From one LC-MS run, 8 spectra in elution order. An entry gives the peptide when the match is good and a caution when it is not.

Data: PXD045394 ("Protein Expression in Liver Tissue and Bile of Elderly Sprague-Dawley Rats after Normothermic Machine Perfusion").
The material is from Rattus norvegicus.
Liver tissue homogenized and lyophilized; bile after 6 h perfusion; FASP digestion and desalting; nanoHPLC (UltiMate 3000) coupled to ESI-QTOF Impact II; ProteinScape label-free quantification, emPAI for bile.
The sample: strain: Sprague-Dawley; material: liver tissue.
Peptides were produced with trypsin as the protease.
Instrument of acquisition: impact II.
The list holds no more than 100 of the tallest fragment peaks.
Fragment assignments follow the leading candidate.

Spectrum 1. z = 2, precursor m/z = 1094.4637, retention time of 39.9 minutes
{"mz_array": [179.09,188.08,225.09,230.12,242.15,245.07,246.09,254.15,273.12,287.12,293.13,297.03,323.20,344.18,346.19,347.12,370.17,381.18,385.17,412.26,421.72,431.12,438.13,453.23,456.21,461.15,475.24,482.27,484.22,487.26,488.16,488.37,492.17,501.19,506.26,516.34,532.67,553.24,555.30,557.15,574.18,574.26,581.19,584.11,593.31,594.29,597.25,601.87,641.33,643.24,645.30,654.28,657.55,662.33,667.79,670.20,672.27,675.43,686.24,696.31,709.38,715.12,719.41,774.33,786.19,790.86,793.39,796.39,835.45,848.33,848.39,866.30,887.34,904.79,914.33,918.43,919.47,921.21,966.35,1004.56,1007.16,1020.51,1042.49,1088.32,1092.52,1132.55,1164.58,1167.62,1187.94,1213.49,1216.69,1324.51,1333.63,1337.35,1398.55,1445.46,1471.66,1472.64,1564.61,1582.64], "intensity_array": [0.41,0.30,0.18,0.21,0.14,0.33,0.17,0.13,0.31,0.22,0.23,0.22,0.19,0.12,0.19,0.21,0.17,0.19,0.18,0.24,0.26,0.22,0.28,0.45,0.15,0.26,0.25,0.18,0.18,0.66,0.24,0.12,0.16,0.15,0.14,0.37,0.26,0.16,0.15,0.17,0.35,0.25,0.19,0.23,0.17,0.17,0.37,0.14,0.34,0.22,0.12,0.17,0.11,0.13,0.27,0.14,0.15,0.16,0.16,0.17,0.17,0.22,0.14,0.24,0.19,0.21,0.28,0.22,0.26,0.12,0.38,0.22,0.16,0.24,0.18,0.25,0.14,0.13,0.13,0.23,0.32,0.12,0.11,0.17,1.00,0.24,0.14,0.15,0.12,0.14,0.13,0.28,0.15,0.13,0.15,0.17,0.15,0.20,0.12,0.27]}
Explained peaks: 487.26 -> y(4); 1471.66 -> y(14); 774.33 -> b(8); 1582.64 -> y(15)-NH3
Top candidate: LGDSESQGPDAEDLGDDPSQR
Reliability: 0.60

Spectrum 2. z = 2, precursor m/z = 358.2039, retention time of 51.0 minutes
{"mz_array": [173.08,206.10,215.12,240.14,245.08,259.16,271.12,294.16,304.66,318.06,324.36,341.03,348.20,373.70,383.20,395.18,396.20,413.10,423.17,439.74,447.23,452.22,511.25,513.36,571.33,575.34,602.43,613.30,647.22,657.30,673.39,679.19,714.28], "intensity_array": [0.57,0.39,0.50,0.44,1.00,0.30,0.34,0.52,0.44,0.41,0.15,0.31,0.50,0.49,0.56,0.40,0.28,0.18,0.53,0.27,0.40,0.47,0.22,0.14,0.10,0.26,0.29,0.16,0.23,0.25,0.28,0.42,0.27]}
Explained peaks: 240.14 -> b(3); 452.22 -> b(5)-H2O
Top candidate: AAPTEVK
Reliability: 0.60

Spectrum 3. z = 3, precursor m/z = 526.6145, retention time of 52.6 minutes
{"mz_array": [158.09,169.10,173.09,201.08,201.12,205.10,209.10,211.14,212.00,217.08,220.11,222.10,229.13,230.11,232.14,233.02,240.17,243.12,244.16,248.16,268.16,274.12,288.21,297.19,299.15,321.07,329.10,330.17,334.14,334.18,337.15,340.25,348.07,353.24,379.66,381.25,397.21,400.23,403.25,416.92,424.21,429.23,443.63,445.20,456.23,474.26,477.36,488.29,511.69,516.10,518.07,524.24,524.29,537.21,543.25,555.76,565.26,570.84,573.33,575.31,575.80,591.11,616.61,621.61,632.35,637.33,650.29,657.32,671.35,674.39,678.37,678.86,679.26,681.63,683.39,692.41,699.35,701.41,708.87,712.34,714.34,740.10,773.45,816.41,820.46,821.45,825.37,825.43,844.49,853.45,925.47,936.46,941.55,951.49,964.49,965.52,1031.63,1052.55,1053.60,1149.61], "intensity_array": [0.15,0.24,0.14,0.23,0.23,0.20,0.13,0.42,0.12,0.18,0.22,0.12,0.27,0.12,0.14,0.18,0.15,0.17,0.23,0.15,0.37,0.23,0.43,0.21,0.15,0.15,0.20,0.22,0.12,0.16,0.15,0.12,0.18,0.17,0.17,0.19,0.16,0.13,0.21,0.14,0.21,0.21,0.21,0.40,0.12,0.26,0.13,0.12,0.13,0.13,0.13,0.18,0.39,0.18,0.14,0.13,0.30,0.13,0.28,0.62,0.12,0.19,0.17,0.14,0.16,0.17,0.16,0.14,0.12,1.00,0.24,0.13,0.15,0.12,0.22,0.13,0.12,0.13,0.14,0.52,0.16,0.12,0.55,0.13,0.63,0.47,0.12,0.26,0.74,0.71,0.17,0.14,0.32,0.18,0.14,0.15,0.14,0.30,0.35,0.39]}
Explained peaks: 632.35 -> y(5); 965.52 -> y(8); 1052.55 -> y(9); 1149.61 -> y(10); 575.31 -> y(10)^2; 429.23 -> b(4); 158.09 -> y(1)-NH3; 474.26 -> y(8)-H2O^2
Top candidate: VDLTPSYGLTMKPR
Reliability: 0.90

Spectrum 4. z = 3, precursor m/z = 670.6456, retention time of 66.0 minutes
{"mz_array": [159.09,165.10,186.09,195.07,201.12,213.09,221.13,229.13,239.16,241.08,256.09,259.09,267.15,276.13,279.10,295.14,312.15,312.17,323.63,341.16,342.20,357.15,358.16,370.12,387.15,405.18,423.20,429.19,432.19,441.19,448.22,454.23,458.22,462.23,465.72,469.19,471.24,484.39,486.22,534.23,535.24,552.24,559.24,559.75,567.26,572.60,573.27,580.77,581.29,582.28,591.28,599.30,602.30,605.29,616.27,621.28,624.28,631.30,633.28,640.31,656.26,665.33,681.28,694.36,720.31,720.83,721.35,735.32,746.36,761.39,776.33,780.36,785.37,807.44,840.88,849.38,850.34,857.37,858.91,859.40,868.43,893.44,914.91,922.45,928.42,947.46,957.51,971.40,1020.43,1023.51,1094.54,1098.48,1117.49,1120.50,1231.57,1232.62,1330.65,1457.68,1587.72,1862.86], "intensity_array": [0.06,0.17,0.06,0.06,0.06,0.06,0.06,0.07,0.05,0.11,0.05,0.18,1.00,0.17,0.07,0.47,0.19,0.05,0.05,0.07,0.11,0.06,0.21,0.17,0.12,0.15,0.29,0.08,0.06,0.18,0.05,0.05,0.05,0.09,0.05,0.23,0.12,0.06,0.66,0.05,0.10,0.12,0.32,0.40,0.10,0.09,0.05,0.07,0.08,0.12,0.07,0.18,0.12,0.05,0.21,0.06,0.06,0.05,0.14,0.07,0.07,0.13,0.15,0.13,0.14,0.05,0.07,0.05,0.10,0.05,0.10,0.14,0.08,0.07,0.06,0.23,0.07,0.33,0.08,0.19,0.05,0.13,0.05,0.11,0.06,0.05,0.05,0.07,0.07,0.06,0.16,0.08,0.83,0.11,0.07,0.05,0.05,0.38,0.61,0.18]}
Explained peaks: 462.23 -> y(3); 591.28 -> y(4); 720.31 -> y(5); 857.37 -> y(6); 429.19 -> y(6)^2; 1020.43 -> y(7); 1117.49 -> y(8); 559.24 -> y(8)^2; 665.33 -> y(10)^2; 1587.72 -> y(12); 572.60 -> y(13)^3; 1862.86 -> y(14); 295.14 -> b(2); 423.20 -> b(3); 552.24 -> b(4); 681.28 -> b(5); 780.36 -> b(6); 893.44 -> b(7); 573.27 -> y(4)-H2O; 720.83 -> y(11)-H2O^2; 785.37 -> y(12)-H2O^2; 849.38 -> y(13)-H2O^2; 534.23 -> b(4)-H2O; 267.15 -> a(2); 259.09 -> int. EE; 276.13 -> int. FQ; 342.20 -> int. EVI; 387.15 -> int. QEE; 405.18 -> int. FQE; 471.24 -> int. EEVI; 486.22 -> int. QEEV; 656.26 -> int. PYHEE; 159.09 -> imm. W; 559.75 -> y(8)^2 M+1
Top candidate: FFQEEVIPYHEEWEK
Reliability: 0.99

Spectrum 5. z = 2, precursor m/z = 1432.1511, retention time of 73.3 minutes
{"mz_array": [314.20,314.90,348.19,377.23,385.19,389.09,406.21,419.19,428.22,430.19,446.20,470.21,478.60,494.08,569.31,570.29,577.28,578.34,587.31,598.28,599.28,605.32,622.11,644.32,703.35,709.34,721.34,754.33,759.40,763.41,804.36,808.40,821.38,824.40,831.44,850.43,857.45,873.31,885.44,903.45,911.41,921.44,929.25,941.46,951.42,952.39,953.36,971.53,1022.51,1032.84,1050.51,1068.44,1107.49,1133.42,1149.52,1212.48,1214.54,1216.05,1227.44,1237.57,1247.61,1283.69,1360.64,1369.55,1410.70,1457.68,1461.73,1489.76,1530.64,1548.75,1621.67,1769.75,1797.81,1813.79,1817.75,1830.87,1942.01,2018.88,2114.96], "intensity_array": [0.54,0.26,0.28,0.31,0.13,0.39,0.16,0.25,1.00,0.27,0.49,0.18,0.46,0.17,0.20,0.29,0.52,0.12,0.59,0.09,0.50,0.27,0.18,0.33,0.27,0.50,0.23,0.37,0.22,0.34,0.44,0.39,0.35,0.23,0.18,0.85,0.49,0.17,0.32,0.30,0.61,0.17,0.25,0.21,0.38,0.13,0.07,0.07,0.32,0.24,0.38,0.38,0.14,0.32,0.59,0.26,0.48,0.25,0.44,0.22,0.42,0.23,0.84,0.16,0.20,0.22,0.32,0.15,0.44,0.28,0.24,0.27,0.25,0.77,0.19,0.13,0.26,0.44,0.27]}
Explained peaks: 911.41 -> y(7); 1530.64 -> y(13); 1813.79 -> y(16); 348.19 -> b(3); 605.32 -> b(6); 850.43 -> b(9); 1050.51 -> b(11); 1461.73 -> b(15); 1548.75 -> b(16); 587.31 -> b(6)-H2O; 903.45 -> b(10)-H2O; 1022.51 -> a(11)
Top candidate: SIFSGIGSTAEPVSQSTTSDYQWDGSR
Reliability: 0.90

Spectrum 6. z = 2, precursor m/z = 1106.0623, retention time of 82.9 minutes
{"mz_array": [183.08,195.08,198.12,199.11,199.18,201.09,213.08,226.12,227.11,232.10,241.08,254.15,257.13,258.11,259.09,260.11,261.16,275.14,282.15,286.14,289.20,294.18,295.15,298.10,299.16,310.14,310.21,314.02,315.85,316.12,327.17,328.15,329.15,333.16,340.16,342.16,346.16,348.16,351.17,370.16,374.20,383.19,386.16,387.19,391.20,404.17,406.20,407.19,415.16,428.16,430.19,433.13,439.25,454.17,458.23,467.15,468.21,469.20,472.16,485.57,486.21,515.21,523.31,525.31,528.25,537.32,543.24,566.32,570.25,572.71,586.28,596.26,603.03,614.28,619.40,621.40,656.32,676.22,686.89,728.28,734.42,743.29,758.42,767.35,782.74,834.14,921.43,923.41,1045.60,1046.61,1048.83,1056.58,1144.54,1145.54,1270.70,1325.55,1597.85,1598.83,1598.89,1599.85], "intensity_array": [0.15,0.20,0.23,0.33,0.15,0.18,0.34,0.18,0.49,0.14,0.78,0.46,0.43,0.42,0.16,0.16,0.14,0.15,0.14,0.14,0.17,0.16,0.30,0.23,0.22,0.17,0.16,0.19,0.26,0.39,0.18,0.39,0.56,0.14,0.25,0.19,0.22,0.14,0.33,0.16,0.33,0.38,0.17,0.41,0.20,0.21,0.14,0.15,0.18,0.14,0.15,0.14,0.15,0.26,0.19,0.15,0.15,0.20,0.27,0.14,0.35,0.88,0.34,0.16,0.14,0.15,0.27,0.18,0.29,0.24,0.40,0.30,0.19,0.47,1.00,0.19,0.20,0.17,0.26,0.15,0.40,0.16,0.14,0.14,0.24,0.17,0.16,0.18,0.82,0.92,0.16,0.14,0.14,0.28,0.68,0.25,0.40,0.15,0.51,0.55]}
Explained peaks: 619.40 -> y(5); 734.42 -> y(6); 1045.60 -> y(9); 1270.70 -> y(11); 1597.85 -> y(14); 329.15 -> b(3); 515.21 -> b(5); 614.28 -> b(6); 183.08 -> b(2)-NH3; 596.26 -> b(6)-H2O; 923.41 -> b(9)-H2O; 310.14 -> int. PET-H2O; 327.17 -> int. TPQ; 328.15 -> int. PET; 383.19 -> int. EGVP; 1046.61 -> y(9) M+1
Top candidate: AQEEGVPETPQPLTDAFLLR
Reliability: 0.90

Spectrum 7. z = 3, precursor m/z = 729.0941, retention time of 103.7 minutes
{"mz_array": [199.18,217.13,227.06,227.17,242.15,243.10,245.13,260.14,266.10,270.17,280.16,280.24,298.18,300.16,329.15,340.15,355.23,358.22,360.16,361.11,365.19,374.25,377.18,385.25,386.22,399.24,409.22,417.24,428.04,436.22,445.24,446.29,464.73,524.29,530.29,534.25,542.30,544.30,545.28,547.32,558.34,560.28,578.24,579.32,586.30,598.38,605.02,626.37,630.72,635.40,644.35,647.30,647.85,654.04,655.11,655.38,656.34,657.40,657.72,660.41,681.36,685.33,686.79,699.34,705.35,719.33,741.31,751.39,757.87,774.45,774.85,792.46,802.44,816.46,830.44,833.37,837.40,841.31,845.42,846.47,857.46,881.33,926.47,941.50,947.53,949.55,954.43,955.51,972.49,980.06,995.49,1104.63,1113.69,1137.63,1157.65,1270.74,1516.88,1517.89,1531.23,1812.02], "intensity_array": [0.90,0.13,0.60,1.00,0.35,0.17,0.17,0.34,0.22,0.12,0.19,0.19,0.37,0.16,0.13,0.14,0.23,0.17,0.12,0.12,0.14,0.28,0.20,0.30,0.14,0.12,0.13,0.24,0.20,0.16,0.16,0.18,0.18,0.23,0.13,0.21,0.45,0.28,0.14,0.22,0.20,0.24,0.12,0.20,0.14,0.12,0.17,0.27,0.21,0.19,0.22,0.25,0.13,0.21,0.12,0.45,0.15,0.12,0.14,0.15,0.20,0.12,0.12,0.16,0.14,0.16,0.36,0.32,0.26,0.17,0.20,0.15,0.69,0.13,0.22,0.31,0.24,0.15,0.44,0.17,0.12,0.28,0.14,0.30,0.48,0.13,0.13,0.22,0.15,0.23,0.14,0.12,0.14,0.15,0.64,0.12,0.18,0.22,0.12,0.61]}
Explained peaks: 547.32 -> y(5); 660.41 -> y(6); 846.47 -> y(7); 947.53 -> y(8); 1157.65 -> y(10); 1270.74 -> y(11); 1812.02 -> y(16); 980.06 -> y(17)^2; 227.17 -> b(2); 374.25 -> b(3); 558.34 -> b(5); 802.44 -> b(7); 530.29 -> y(5)-NH3; 199.18 -> a(2); 774.45 -> a(7); 298.18 -> int. PSI; 542.30 -> int. PSIML
Top candidate: IIFPSIMLLPLTWLSANKK
Reliability: 0.99

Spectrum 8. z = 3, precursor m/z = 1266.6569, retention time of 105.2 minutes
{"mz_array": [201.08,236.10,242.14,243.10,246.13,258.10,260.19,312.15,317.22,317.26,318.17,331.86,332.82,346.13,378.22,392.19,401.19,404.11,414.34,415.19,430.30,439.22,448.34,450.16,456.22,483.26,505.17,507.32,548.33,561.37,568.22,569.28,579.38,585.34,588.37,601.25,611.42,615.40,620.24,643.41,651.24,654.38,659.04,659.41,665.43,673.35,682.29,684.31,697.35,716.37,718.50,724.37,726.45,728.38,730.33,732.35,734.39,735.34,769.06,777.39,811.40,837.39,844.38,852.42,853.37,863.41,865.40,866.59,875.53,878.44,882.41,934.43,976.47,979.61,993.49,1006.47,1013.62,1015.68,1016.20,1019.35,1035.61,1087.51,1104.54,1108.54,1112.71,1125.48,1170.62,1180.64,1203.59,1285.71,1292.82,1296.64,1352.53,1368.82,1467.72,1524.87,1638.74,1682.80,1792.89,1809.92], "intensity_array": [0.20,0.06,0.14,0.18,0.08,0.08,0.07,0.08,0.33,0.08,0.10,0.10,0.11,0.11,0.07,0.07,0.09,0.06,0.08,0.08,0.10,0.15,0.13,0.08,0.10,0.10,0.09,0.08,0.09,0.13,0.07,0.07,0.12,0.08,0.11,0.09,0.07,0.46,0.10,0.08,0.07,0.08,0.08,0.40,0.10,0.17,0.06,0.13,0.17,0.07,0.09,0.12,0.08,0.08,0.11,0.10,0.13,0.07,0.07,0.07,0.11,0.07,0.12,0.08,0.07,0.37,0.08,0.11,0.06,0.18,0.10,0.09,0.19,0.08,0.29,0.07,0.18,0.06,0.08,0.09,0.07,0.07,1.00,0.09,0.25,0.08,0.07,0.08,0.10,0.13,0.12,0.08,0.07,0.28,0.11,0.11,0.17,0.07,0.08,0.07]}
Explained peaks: 317.22 -> y(3); 430.30 -> y(4); 588.37 -> y(6); 659.41 -> y(7); 1013.62 -> y(10); 507.32 -> y(10)^2; 1112.71 -> y(11); 1368.82 -> y(14); 735.34 -> b(6); 863.41 -> b(7); 976.47 -> b(8); 1104.54 -> b(9); 1087.51 -> b(9)-NH3
Top candidate: MLVDFEQLQPGDSVIQNASNSGVGQAVIQIASALGLK
Reliability: 0.90